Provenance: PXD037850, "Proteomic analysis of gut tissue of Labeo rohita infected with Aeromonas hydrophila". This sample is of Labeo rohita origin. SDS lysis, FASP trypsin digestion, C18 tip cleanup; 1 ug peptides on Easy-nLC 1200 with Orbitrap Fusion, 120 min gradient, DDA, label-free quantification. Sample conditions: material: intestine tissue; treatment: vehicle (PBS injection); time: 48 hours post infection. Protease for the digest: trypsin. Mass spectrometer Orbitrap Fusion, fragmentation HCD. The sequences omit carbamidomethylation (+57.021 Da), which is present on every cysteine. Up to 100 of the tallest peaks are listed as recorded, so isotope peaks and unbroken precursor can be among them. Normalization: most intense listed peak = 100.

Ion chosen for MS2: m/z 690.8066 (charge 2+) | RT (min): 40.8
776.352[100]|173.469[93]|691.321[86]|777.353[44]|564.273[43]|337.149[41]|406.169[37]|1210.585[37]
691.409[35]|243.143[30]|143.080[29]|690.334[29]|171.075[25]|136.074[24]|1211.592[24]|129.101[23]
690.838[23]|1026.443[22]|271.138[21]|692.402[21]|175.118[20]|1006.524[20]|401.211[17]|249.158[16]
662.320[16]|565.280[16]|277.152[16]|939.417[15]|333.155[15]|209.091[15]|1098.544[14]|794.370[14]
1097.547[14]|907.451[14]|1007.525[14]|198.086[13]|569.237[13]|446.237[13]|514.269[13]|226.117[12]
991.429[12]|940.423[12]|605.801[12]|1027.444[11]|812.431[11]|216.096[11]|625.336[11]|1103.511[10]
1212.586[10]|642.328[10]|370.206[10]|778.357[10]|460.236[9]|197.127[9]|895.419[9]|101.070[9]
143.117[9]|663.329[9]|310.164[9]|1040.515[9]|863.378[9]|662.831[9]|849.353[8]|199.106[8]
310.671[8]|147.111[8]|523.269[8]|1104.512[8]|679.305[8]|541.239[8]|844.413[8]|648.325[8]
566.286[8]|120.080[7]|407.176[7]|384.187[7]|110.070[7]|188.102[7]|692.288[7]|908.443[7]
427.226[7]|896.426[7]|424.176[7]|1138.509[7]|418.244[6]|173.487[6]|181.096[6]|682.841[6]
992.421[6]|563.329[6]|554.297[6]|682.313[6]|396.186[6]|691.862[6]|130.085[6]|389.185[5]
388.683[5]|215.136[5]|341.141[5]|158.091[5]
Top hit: EPQSYPDYPER
Confidence in the match: very high, 99%
Formula: C61H85N15O22
Calculated mass: 1379.5994 Da
Mass error: -0.5 ppm
Bonds covered: 7 of 10
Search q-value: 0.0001
Measured neutral mass: 1379.599 Da
Residues the ladder does not order: E1-Q3, P9-E10
Labelled peaks: 776.352 y6, 777.353 y6 M+1, 564.273 y4, 337.149 b3-18, 136.074 imm(Y), 1026.443 y8, 175.118 y1, 401.211 y3, 565.280 y4 M+1, 939.417 y7, 209.091 b2-18, 569.237 y9-17^2, 940.423 y7 M+1, 1027.444 y8 M+1, 778.357 y6 M+2, 101.070 imm(Q), 199.106 a2, 679.305 y5, 566.286 y4 M+2, 384.187 y3-17, 424.176 b4-18, 388.683 y6^2, 158.091 y1-17